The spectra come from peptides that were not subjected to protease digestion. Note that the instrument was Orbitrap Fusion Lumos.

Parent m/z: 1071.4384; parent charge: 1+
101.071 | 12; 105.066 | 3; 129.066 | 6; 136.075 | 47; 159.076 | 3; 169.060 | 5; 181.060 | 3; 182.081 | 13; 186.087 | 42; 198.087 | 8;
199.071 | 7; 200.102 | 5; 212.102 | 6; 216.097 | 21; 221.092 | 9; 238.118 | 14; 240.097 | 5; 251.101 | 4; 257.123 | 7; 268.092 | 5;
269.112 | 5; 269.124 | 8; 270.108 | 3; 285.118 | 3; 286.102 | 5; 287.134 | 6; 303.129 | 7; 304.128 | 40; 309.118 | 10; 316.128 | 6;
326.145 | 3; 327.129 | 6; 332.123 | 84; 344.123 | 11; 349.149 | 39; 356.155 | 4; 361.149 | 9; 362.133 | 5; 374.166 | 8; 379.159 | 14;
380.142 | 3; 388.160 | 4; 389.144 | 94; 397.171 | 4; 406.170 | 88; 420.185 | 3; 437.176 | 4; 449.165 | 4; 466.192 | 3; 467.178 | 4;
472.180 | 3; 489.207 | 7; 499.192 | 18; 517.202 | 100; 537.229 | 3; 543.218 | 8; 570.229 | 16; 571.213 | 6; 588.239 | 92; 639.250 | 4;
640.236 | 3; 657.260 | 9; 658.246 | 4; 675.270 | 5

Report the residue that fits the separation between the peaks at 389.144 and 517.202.
They sit 128.058 apart, and that matches glutamine (Q) (residue mass 128.059).

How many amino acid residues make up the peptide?
The peptide has 10 residues.

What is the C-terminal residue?
Y, tyrosine.

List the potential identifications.
[-17.0265]-QGYGQASQSY (confidence 99%)

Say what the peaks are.
* 182.081 = y1
* 269.112 = y2
* 397.171 = y3
* 169.060 = b2
* 332.123 = b3
* 389.144 = b4
* 517.202 = b5
* 588.239 = b6
* 675.270 = b7
* 251.101 = y2-H2O
* 379.159 = y3-H2O
* 466.192 = y4-H2O
* 537.229 = y5-H2O
* 499.192 = b5-H2O
* 570.229 = b6-H2O
* 571.213 = b6-NH3
* 657.260 = b7-H2O
* 658.246 = b7-NH3
* 304.128 = a3
* 361.149 = a4
* 489.207 = a5
* 159.076 = int. AS
* 186.087 = int. GQ
* 198.087 = int. SQ-H2O
* 200.102 = int. QA
* 216.097 = int. SQ
* 221.092 = int. GY
* 257.123 = int. GQA
* 269.124 = int. QAS-H2O
* 285.118 = int. SQS-H2O
* 287.134 = int. QAS
* 303.129 = int. SQS
* 349.149 = int. YGQ
* 374.166 = int. ASQS
* 406.170 = int. GYGQ
* 420.185 = int. YGQA
* 101.071 = Imm-Q
* 136.075 = Imm-Y

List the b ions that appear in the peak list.
b2, b3, b4, b5, b6 and b7.